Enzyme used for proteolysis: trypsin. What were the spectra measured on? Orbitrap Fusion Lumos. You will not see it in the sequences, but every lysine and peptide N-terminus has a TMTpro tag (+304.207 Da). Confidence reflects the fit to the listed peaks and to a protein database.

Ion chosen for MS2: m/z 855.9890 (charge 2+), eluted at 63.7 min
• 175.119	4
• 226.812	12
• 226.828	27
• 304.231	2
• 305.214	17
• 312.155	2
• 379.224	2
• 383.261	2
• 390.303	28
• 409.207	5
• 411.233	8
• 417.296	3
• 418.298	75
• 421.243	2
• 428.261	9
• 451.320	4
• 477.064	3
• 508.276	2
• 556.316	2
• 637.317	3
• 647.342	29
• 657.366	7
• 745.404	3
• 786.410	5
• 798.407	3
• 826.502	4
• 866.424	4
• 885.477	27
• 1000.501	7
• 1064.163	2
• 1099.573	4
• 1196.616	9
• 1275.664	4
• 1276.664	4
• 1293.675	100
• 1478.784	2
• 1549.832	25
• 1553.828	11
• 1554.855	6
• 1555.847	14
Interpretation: LPPVDVETQPGVR
Posterior probability: 0.99
Also possible: none in contention
Theoretical neutral mass: 1709.9637 Da | Intensity explained: 74% | Bond coverage: 10 of 12 | Precursor neutral mass: 1709.963 Da | Residues whose order the peaks leave open: P10-V12
Fragment ions:
  175.119 y1
  305.214 tag ion
  312.155 internal PVD
  390.303 a1
  409.207 internal PPVD
  411.233 y4-17
  418.298 b1
  428.261 y4
  508.276 internal PPVDV
  556.316 y5
  637.317 internal PPVDVE
  647.342 y12^2+
  657.366 y6
  786.410 y7
  826.502 b5
  885.477 y8
  1000.501 y9
  1099.573 y10
  1196.616 y11
  1275.664 y12-18
  1276.664 y12-18 isotope
  1293.675 y12